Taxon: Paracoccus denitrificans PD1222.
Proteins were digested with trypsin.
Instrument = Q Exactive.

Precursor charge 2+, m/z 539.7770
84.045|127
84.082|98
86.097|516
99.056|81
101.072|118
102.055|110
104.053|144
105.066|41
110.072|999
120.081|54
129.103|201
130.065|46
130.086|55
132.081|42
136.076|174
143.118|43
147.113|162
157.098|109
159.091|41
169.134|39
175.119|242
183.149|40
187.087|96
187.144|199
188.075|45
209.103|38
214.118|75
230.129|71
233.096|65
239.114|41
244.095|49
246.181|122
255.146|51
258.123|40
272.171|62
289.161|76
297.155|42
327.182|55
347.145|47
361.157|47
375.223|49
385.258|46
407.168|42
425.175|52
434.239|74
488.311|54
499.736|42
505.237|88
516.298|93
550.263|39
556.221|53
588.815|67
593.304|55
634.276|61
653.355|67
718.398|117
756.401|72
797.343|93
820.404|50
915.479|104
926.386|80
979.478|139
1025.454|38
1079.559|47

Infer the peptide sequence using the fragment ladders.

A precursor at m/z 539.7770 with charge 2+ means a neutral mass of 1077.539 Da.

Take water plus a proton (19.018) as the start and read the y series from the C-terminus:
y1 147.113: +128.095 = K
y2 246.181: +99.068 = V
y3 375.223: +129.042 = E
y4 488.311: +113.088 = L/I
y6 718.398: +230.087 = perhaps E + T (order unknown)
y 979.478: +261.080 = perhaps C(+57.02) + T, or M(+15.99) + N (order unknown)
Final y -> MH+: 99.07 = V

We read the b series from the N-terminus, starting from a proton (1.007):
b 157.098: +156.091 = perhaps R, or G + V (order unknown)
b 214.118: +57.020 = G
b 361.157: +147.039 = M(+15.99)

Given the precursor mass, the b ion at 157.098 and the y ion at 979.478 break bonds that are 57.02 apart: G

From these steps alone: VGGM[+15.9949][gap 230.087]LEVK. L stands for leucine or isoleucine, which have the same mass.

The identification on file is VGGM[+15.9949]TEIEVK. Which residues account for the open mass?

230.087 Da is TE, whose residues add up to 230.090.
The peptide's calculated mass is 1077.538 Da.

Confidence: 99%
Interpreted peaks:
147.113 → y1
246.181 → y2
375.223 → y3
488.311 → y4
718.398 → y6
979.478 → y9
157.098 → b2
214.118 → b3
361.157 → b4
130.086 → y1-NH3
915.479 → y9-CH4SO
297.155 → b4-CH4SO
129.103 → a2
84.045 → imm. E-H2O
84.082 → imm. K-NH3
86.097 → imm. L/I
102.055 → imm. E
104.053 → imm. M
Looks chimeric with: HTADMHADTPPESIHMLPR [z=4] - y1 175.119, b2 239.114, y2 272.171, y3 385.258, b4 425.175, y4 516.298, b5 556.221, y5 653.355